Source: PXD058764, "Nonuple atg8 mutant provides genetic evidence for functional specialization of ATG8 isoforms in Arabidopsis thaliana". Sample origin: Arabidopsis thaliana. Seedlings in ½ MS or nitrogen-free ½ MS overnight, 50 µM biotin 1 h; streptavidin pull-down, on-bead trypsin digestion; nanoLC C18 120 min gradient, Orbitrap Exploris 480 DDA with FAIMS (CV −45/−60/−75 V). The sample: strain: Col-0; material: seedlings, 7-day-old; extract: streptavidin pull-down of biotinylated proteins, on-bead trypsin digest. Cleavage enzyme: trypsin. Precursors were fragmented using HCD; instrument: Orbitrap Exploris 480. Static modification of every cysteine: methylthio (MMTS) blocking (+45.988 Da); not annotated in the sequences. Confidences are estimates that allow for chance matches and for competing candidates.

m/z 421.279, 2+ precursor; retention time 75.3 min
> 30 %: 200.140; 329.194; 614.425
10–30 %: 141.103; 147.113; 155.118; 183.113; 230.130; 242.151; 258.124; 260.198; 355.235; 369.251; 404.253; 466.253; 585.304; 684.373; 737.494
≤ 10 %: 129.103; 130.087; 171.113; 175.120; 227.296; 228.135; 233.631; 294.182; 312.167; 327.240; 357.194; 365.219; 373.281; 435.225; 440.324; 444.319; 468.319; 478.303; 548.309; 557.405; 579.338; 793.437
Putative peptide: NIGLALLK
Confidence in the match: 99%
PTMs: none; Formula: C39H72N10O10; Theoretical neutral mass: 840.5433 Da; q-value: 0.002; Observed mass: 840.543 Da; Residues the ladder does not order: N1-I2
Assigned peaks: 129.103 y1-H2O, 130.087 y1-NH3, 147.113 y1, 171.113 internal-IG, 200.140 a2, 228.135 b2, 242.151 internal-GLA, 260.198 y2, 355.235 internal-IGLA, 373.281 y3, 444.319 y4, 557.405 y5, 614.425 y6